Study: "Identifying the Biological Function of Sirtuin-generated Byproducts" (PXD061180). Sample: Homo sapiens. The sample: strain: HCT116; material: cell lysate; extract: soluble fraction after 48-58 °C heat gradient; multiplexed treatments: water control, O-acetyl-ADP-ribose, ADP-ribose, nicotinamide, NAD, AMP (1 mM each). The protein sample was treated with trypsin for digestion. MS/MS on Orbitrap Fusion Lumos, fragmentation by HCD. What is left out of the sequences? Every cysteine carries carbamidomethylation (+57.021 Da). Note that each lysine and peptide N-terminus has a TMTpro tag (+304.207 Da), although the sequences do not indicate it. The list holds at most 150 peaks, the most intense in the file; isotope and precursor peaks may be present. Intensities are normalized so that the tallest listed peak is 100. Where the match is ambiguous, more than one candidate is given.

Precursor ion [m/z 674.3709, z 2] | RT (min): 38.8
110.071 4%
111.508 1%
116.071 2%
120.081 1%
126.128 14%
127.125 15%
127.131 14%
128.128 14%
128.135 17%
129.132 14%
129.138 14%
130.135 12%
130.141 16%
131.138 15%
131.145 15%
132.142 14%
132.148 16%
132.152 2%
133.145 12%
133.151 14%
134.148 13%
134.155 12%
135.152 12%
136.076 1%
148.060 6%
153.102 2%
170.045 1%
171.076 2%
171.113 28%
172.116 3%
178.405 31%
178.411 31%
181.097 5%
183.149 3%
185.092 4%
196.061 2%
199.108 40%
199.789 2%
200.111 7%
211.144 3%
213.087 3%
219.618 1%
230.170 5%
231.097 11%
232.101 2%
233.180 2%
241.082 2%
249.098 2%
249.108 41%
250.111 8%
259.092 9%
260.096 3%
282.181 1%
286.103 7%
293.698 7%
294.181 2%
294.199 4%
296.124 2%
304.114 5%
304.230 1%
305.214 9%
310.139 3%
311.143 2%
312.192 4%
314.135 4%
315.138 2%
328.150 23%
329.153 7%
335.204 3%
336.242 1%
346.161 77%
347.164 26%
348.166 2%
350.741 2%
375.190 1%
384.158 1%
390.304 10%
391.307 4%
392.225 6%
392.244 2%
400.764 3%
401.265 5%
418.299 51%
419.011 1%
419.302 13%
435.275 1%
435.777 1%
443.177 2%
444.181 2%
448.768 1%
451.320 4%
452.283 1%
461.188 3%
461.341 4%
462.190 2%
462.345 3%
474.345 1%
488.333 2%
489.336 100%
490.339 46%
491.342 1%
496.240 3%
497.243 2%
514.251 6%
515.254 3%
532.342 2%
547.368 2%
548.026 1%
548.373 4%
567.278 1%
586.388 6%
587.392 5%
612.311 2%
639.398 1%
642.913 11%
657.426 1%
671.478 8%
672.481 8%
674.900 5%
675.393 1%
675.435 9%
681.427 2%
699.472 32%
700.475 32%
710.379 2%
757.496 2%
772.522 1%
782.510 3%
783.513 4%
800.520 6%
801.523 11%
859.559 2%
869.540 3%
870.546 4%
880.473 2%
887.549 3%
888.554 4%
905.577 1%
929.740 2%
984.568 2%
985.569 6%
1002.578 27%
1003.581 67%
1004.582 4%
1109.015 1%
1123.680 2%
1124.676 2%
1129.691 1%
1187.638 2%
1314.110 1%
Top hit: LAPITSDPTE
ID confidence: 99%
Modified residues: only the fixed ones; Explained intensity: 71%; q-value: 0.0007; Organism: Homo sapiens; Precursor neutral mass: 1346.727 Da; Specificity: one end was not made by the enzyme
What each peak is: tag reporter (126.128), tag reporter (127.125), tag reporter (127.131), tag reporter (128.128), tag reporter (128.135), tag reporter (129.132), tag reporter (129.138), tag reporter (130.135), tag reporter (130.141), tag reporter (131.138), tag reporter (131.145), tag reporter (132.142), tag reporter (132.148), tag reporter (132.152), tag reporter (133.145), tag reporter (133.151), tag reporter (134.148), tag reporter (134.155), tag reporter (135.152), y1 (148.060), int. PT-CO (171.113), int. PT-CO iso1 (172.116), int. PT-H2O (181.097), int. PI-CO (183.149), int. DP-CO (185.092), int. PT (199.108), int. PT iso1 (200.111), int. PI (211.144), int. DP (213.087), y2-H2O (231.097), y2-H2O iso1 (232.101), y2 (249.108), y2 iso1 (250.111), int. API (282.181), int. TSD-H2O (286.103), int. PIT-H2O (294.181), int. DPT-H2O (296.124), int. TSD (304.114), intact tag (305.214), int. PIT (312.192), int. DPT (314.135), y3-H2O (328.150), y3-H2O iso1 (329.153), y3 (346.161), y3 iso1 (347.164), y3 iso2 (348.166), a1 (390.304), a1 iso1 (391.307), b1 (418.299), b1 iso1 (419.302), y4-H2O (443.177), y4 (461.188), a2 (461.341), y4 iso1 (462.190), b2 (489.336), b2 iso1 (490.339), b2 iso2 (491.342), int. PITSD (514.251), int. PITSD iso1 (515.254), b3 (586.388), b3 iso1 (587.392), a4 (671.478), b4 (699.472), a5 (772.522), b5-H2O (782.510), b5 (800.520), a6 (859.559), b6-H2O (869.540), b6 (887.549), b7-H2O (984.568), b7 (1002.578)